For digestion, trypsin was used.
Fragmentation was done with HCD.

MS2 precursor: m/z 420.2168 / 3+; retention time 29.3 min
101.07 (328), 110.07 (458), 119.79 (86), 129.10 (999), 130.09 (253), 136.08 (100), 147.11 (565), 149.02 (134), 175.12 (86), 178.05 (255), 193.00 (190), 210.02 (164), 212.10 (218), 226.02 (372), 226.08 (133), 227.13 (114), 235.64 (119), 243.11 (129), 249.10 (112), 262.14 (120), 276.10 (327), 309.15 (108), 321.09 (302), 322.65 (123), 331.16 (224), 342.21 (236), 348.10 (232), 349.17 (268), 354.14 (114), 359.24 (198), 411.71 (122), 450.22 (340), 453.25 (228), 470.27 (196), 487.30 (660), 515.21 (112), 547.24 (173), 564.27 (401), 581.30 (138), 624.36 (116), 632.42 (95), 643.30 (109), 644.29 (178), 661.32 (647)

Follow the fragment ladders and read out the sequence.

Precursor neutral mass is 1257.629 Da (m/z 420.2168, charge state 3+).

Beginning at water plus a proton (19.018), read the y ions from the C-terminus:
y1 147.11: +128.09 = K
y2 262.14: +115.03 = D
y3 349.17: +87.03 = S
y4 450.22: +101.05 = T
y5 564.27: +114.05 = N
y6 661.32: +97.05 = P
Between the last y ion and the whole peptide (MH+): 597.32 = an unassigned stretch

b fragments, read from the N-terminus, starting with one proton (1.007):
b ion 342.21: +341.20 = an unassigned stretch
b ion 470.27: +128.06 = Q

Between the cleavages of b 470.27 and y 661.32, by the precursor mass: 128.05 = Q

That gives [341.20]QQPNTSDK; these steps do not settle the rest.

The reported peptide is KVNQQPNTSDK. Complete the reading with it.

- KVN: calculated 341.206, observed 341.20
The peptide's calculated mass is 1257.631 Da.

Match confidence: 0.99
Fragment annotation: 147.11 -> y1+ +K | 262.14 -> y2+ +D | 349.17 -> y3+ +S | 450.22 -> y4+ +T | 564.27 -> y5+ +N | 661.32 -> y6+ +P | 331.16 -> y6++ | 342.21 -> b3+ +KVN | 470.27 -> b4+ +Q | 235.64 -> b4++ | 129.10 -> y1-H2O+ | 130.09 -> y1-NH3+ | 547.24 -> y5-NH3+ | 643.30 -> y6-H2O+ | 644.29 -> y6-NH3+ | 322.65 -> y6-NH3++ | 453.25 -> b4-NH3+ | 227.13 -> b4-NH3++ | 581.30 -> b5-NH3+ | 212.10 -> int. PN | 243.11 -> int. NQ | 101.07 -> immonium Q